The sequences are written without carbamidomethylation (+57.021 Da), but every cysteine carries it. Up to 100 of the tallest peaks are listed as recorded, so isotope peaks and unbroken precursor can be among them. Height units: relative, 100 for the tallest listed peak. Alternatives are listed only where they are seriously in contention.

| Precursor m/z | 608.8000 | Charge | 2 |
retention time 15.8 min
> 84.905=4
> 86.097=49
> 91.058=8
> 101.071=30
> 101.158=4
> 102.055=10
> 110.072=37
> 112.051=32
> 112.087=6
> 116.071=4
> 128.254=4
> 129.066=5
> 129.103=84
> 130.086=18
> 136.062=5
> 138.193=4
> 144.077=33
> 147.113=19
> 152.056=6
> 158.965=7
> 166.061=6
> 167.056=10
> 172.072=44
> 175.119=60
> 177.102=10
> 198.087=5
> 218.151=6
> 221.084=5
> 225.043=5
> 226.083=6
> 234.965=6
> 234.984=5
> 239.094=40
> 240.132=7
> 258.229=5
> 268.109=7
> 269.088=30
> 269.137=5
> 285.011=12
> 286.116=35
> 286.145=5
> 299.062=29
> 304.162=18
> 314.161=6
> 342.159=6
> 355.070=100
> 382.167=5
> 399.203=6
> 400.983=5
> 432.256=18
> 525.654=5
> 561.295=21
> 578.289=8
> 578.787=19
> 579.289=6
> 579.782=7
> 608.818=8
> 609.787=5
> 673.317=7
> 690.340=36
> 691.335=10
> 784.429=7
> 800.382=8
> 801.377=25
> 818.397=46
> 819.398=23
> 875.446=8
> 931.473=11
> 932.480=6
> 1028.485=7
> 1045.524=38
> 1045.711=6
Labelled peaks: 175.119 = y(1); 304.162 = y(2); 432.256 = y(3); 561.295 = y(4); 690.340 = y(5); 818.397 = y(6); 931.473 = y(7); 1045.524 = y(8); 172.072 = b(1); 286.116 = b(2); 399.203 = b(3); 286.145 = y(2)-H2O; 673.317 = y(5)-NH3; 800.382 = y(6)-H2O; 801.377 = y(6)-NH3; 1028.485 = y(8)-NH3; 269.088 = b(2)-NH3; 382.167 = b(3)-NH3; 144.077 = a(1); 86.097 = imm. L/I; 101.071 = imm. Q; 102.055 = imm. E; 112.087 = imm. R-NH3; 819.398 = y(6) M+1; 932.480 = y(7) M+1
Top candidate: (+43.01)-QNLQEEKER
ID confidence: almost certain
Mods: carbamylation on the N-terminus; Elemental formula: C48H81N17O20; Explained intensity: 49%; From protein: FAS-associated factor 2 (FAF2, Q96CS3); Protein positions: 337-345; Protein's organism: Homo sapiens; Measured neutral mass: 1215.585 Da; Stretches of unproven order: none

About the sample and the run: Organism(s): Homo sapiens. Sample conditions: material: lung tissue; clinical group: lung squamous cell carcinoma tumor; method: label-free LC-MS/MS, Q Exactive, basic reversed-phase fractionation; fraction: bRPLC fraction 05. Peptides were produced with trypsin as the protease. Ion dissociation was performed by HCD.